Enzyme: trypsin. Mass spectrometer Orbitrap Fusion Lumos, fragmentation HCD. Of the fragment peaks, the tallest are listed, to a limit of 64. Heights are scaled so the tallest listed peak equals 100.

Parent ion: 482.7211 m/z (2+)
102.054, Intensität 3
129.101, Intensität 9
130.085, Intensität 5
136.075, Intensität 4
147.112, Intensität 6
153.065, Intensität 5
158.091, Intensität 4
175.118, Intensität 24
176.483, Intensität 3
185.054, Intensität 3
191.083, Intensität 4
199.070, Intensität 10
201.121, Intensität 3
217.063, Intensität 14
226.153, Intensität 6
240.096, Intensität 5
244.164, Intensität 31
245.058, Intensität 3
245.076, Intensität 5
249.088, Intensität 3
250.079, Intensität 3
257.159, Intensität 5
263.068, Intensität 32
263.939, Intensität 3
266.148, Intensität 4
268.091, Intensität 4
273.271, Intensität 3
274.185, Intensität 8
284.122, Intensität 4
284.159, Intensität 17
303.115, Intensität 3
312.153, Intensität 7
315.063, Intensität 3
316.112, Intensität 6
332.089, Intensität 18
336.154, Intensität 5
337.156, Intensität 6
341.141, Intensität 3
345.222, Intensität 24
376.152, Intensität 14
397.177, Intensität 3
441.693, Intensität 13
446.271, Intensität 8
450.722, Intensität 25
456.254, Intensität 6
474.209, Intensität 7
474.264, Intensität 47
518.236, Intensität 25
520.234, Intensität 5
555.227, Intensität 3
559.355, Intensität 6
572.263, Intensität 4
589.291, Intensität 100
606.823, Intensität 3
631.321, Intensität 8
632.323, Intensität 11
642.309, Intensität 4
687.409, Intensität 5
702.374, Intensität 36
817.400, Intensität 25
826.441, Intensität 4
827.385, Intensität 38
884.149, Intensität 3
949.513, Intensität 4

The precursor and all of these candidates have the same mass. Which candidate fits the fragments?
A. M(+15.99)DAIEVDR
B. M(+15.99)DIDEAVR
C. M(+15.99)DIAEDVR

B: M(+15.99)DIDEAVR. Match counts for b and y ions: 4 for A, 9 for B and 7 for C.

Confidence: near certain
Ions assigned:
102.054,imm(E)
158.091,y1-NH3
175.118,y1
199.070,b2-CH4SO
245.058,b2-H2O
245.076,internal DE
257.159,y2-NH3
263.068,b2
274.185,y2
312.153,b3-CH4SO
316.112,internal DEA
345.222,y3
376.152,b3
450.722,p-CH4SO^2
456.254,y4-H2O
474.209,p-NH3^2
474.264,y4
572.263,y5-NH3
589.291,y5
702.374,y6
817.400,y7